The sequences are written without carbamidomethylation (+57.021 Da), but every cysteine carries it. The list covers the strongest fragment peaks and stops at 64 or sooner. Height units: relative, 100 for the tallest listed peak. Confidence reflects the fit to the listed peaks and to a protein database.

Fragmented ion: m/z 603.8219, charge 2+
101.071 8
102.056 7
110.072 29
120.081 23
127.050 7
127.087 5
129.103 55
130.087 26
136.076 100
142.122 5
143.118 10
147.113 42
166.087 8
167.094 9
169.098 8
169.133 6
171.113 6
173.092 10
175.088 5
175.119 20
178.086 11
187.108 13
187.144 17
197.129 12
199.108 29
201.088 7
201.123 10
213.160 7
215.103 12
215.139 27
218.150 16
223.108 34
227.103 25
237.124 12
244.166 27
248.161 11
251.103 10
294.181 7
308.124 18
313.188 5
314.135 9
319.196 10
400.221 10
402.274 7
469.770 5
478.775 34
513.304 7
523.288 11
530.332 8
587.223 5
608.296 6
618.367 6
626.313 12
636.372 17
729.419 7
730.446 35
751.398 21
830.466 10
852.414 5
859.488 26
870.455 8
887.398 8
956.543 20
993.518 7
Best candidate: YSPESIQAIAK (99%)
Elemental formula: C54H87N13O18
Monoisotopic mass: 1205.6292 Da
Mass error: +0.0 ppm
Explained intensity: 49%
Organism: Homo sapiens
Fragment ions: 101.071 is imm. Q | 102.056 is imm. E | 129.103 is y1-H2O | 130.087 is y1-NH3 | 136.076 is imm. Y | 147.113 is y1 | 201.123 is y2-NH3 | 218.150 is y2 | 223.108 is a2 | 251.103 is b2 | 313.188 is int IQA | 314.135 is int SPE | 400.221 is int SIQA | 402.274 is y4 | 469.770 is y9-H2O++ | 478.775 is y9++ | 513.304 is y5-NH3 | 530.332 is y5 | 626.313 is int PESIQA | 730.446 is y7 | 859.488 is y8 | 956.543 is y9

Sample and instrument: Organism of origin: Homo sapiens. Sample details: material: liver tissue; method: LC-MS/MS, Q Exactive HF. Precursor fragmentation: HCD.